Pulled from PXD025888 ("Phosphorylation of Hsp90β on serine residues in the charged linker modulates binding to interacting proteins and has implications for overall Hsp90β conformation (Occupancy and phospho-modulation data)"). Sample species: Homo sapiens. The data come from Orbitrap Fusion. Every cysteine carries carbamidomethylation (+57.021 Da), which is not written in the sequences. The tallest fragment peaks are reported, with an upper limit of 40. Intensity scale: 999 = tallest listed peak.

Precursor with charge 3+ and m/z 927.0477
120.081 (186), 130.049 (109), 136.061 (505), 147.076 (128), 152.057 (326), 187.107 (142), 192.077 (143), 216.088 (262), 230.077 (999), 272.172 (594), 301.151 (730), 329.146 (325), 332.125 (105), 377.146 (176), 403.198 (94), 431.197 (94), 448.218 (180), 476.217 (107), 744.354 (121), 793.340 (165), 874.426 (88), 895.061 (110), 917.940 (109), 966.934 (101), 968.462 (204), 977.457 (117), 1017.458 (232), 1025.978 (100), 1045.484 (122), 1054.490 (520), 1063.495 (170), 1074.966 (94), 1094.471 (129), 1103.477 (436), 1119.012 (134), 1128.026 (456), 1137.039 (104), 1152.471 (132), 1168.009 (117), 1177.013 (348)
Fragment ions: no ion series assigned
Leading candidate: no confident match
Precursor neutral mass: 2778.121 Da